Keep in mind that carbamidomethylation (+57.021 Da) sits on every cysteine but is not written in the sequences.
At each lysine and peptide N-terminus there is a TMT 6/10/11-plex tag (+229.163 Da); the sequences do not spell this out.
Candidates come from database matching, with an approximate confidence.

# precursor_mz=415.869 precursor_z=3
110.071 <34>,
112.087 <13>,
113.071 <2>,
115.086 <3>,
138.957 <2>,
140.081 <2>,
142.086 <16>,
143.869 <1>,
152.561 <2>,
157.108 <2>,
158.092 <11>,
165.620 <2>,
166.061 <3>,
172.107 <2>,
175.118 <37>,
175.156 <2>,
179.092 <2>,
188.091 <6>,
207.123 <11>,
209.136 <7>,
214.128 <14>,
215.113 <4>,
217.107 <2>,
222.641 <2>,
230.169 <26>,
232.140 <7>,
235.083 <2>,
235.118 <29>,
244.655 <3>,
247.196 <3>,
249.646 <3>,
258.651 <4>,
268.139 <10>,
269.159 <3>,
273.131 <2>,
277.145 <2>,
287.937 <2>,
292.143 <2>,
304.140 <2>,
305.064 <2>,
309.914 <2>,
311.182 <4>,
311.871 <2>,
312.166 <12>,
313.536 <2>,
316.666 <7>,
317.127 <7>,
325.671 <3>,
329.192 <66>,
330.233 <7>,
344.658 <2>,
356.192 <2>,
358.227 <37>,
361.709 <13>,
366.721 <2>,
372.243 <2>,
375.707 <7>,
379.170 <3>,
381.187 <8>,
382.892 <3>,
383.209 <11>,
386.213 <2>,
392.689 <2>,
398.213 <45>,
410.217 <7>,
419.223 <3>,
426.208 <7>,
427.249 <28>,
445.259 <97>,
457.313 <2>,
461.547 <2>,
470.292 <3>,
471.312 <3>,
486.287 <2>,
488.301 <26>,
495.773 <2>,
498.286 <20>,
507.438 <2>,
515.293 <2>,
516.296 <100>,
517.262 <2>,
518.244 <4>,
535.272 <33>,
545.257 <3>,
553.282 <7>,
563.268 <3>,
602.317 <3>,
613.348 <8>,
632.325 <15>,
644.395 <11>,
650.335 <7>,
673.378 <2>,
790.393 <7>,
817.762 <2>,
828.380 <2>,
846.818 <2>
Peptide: QSAPHS(ph)PGR
Posterior probability: 99%
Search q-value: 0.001
Protein match: Flagellar associated protein (CHLRE_16g696050v5, A0A2K3CS70)
Residues: 800-808
Assigned peaks:
m/z 110.071: immonium H
m/z 112.087: immonium R-NH3
m/z 157.108: y1-H2O
m/z 158.092: y1-NH3
m/z 175.118: y1
m/z 207.123: int PH-CO
m/z 214.128: y2-H2O
m/z 215.113: y2-NH3
m/z 230.169: tag ion
m/z 232.140: y2
m/z 235.118: int PH
m/z 268.139: y5-H3PO4 2+
m/z 305.064: int HS(ph)
m/z 311.182: y3-H2O
m/z 312.166: y3-NH3
m/z 316.666: y6-H3PO4 2+
m/z 317.127: y5 2+
m/z 329.192: y3
m/z 330.233: a1
m/z 358.227: b1
m/z 375.707: b5 2+
m/z 383.209: p-H3PO4 3+
m/z 398.213: y4-H3PO4
m/z 410.217: b6-H3PO4 2+
m/z 427.249: b2-H2O
m/z 445.259: b2
m/z 488.301: a3
m/z 498.286: b3-H2O
m/z 516.296: b3
m/z 535.272: y5-H3PO4
m/z 613.348: b4
m/z 632.325: y6-H3PO4
m/z 790.393: y8-H3PO4

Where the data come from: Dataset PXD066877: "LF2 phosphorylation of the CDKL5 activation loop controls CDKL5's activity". This one is from Chlamydomonas reinhardtii. The sample: method: TMT 6-plex, Q Exactive Plus. Proteins were proteolysed with trypsin. Fragmentation type: HCD.